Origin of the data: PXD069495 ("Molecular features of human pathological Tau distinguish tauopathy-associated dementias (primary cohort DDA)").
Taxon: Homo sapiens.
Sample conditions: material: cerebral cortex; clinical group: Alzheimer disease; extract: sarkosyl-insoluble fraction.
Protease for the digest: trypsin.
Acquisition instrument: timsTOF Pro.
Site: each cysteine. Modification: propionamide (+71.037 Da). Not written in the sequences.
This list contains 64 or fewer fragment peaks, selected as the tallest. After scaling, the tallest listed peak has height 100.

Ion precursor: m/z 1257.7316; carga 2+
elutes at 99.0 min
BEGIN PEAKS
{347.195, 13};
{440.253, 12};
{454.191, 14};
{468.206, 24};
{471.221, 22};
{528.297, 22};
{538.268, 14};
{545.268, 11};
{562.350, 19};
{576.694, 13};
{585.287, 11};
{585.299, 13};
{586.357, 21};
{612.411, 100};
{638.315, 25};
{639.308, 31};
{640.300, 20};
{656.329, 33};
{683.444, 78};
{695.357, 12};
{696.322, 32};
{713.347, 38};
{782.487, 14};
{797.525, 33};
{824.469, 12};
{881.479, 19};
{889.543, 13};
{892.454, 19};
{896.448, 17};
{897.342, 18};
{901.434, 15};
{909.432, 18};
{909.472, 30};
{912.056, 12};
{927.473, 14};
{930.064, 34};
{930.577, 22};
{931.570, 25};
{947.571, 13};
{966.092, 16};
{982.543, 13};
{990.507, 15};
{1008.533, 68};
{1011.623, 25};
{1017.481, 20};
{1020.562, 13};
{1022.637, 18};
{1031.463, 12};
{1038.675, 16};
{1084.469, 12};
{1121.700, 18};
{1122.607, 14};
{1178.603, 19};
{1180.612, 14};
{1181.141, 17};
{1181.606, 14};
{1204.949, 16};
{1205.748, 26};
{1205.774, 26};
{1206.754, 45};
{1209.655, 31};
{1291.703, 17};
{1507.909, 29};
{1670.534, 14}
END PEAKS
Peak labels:
612.411  y(6)
683.444  y(7) +A
1205.774  y(12)
930.064  y(19)++
585.287  b(5)
656.329  b(6) +A
713.347  b(7) +G
909.472  b(9) +PV
1008.533  b(10) +V
454.191  b(4)-H2O
638.315  b(6)-H2O
639.308  b(6)-NH3
696.322  b(7)-NH3
892.454  b(9)-NH3
990.507  b(10)-H2O
1291.703  b(13)-H2O
881.479  a(9)
Proposed sequence: EIDNLAGPVVLSTPAQLIAPVVVAK
Confidence in the match: highly likely
PTMs: none
Precursor mass error: +0.7 ppm
Matched intensity: 41%
Bonds covered: 8 of 24
Protein match: Neurobeachin (NBEA, Q8NFP9)
Residues: 2144-2168
Species: Homo sapiens